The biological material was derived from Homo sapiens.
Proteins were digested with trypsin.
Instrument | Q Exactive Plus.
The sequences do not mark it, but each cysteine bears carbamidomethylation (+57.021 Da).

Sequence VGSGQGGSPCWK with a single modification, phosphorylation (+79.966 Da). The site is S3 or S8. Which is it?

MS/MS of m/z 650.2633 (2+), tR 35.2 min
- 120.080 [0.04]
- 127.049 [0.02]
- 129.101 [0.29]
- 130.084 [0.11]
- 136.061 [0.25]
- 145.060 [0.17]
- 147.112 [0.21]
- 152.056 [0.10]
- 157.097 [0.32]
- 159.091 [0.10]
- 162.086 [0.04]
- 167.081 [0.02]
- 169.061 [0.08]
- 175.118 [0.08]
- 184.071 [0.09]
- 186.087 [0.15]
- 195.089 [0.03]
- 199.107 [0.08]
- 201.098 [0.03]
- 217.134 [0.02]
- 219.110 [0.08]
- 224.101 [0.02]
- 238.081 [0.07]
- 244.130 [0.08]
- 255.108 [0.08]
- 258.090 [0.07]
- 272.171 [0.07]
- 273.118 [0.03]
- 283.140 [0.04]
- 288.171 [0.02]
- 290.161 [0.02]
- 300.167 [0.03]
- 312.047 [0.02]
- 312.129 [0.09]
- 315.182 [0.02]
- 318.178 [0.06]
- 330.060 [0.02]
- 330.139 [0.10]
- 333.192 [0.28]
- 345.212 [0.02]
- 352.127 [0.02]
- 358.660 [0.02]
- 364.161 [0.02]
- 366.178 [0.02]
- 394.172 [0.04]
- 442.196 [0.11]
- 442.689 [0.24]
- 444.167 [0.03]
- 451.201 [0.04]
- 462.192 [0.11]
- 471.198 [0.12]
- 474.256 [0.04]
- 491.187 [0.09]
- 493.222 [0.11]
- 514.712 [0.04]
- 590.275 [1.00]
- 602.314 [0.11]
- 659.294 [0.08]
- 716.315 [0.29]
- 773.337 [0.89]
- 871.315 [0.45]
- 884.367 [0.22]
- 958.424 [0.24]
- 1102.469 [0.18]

b3 at 244.130 and y7 at 871.315 will fit S8 but will not fit S3. Result: site S8, VGSGQGGS[Phospho]PCWK.

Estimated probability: 0.99
Marked peaks:
590.275 → y4
773.337 → y7-H3PO4
871.315 → y7
157.097 → b2
716.315 → y6-H3PO4
129.101 → a2
333.192 → y2
958.424 → y9-H3PO4
147.112 → y1
1102.469 → y11-H3PO4
145.060 → GS internal
186.087 → GQ internal
130.084 → y1-NH3
493.222 → y3
330.139 → GSGQ internal
159.091 → imm(W)
491.187 → y8-H2O²⁺
659.294 → y5-H3PO4
244.130 → b3
255.108 → SGQ-H2O internal
258.090 → PC internal
283.140 → b4-H2O
451.201 → y8-H3PO4²⁺
273.118 → SGQ internal
444.167 → PCW internal
358.660 → y6-H3PO4²⁺
127.049 → GS-H2O internal
315.182 → y2-H2O